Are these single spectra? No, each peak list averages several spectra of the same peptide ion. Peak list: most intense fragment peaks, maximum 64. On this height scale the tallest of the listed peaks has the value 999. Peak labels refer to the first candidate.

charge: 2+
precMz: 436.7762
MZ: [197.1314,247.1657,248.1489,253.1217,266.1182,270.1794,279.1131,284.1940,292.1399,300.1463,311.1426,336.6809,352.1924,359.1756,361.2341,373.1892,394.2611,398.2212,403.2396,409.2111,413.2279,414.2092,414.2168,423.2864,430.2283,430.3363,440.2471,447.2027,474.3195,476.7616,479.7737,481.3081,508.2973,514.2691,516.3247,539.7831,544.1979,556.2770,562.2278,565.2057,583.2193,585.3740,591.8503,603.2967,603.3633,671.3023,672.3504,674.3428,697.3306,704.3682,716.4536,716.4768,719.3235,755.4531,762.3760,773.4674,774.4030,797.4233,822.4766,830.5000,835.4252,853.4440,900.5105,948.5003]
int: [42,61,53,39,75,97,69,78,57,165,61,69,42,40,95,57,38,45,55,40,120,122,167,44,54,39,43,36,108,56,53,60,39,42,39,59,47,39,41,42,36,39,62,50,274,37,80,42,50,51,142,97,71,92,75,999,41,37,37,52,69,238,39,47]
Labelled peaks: y2 248.15 | y3 361.23 | y4 474.32 | y5 603.36 | y6 716.45 | y7 773.47 | b3 270.18 | y5-H2O 585.37 | y7-H2O 755.45 | GLE internal 300.15 | GLEL internal 413.23
Peptide candidates: {"VGLELITK": "99%"}
Modifications: none | Formula: C40H73N9O12 | Bond coverage: 6 of 7 | Order not fixed by the main ion series: T7-K8

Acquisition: Biological source: Zea mays. Method used for fragmentation: CID.